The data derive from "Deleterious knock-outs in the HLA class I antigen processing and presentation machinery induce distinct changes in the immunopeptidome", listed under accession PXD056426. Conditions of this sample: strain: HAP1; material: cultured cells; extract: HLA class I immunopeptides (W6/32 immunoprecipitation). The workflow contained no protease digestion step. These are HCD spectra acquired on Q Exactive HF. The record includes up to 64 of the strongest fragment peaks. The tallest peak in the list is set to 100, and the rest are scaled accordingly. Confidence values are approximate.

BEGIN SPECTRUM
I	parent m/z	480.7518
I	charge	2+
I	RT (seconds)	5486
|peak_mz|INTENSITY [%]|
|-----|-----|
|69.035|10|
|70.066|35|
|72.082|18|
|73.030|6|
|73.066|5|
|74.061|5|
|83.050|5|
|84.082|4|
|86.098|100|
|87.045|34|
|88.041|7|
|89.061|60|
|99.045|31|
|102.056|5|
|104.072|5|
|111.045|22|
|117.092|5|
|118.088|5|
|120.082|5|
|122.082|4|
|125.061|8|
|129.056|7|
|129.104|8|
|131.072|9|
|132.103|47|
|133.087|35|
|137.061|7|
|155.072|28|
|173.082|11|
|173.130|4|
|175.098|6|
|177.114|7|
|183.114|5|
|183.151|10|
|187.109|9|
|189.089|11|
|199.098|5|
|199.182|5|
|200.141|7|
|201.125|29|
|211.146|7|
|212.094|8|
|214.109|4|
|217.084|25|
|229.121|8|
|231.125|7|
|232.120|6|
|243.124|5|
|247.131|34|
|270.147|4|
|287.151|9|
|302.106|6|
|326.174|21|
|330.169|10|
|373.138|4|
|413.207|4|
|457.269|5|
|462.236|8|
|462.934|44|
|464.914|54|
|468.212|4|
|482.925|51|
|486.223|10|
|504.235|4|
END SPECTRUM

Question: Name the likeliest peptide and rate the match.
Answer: SEISSPIDI
P(correct): 98%

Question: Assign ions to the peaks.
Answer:
ion	m/z
Imm-P	70.066
Imm-L/I	86.098
Imm-D	88.041
Imm-E	102.056
y(1)	132.103
a(2)	189.089
b(2)	217.084
y(2)-H2O	229.121
y(2)	247.131
int. PID	326.174
b(3)	330.169
int. SPID	413.207
y(4)	457.269
b(5)-H2O	486.223
b(5)	504.235

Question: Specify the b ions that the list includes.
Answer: b2, b3 and b5.

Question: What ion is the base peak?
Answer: For m/z 86.098, the assignment is Imm-L/I: the immonium ion of leucine or isoleucine.

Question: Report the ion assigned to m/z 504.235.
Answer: The ion b(5) accounts for m/z 504.235: the first 5 residues (SEISS), charge 1+.

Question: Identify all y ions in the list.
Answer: y1, y2 and y4.